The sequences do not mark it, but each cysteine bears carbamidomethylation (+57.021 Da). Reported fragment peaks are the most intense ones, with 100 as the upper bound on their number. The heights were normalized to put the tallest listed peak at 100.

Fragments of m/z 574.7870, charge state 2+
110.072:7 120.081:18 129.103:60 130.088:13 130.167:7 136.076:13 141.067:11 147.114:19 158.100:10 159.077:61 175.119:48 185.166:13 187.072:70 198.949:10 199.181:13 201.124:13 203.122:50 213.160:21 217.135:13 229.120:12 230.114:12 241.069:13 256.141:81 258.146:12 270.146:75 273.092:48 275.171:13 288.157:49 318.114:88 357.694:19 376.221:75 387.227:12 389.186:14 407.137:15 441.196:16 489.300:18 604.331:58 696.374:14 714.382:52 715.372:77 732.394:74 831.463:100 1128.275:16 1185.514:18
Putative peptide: DAMVQDITQK (confidence 99%)
PTMs: none | Formula: C47H81N13O18S | Monoisotopic mass: 1147.5543 Da | Backbone bonds with an ion: 8 of 9 | Organism: Homo sapiens | Stretches of unproven order: D1-A2
Peak annotations:
147.114 y1 +K
275.171 y2 +Q
376.221 y3 +T
489.300 y4 +I
604.331 y5 +D
732.394 y6 +Q
831.463 y7 +V
187.072 b2 +DA
318.114 b3 +M
129.103 y1-H2O
130.088 y1-NH3
258.146 y2-NH3
714.382 y6-H2O
715.372 y6-NH3
357.694 y6-H2O^2+
159.077 a2
201.124 int(DI-CO)
229.120 int(DI)
230.114 int(TQ)

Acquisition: Material from Homo sapiens was analysed. The enzyme used for digestion was trypsin. Acquired with HCD fragmentation.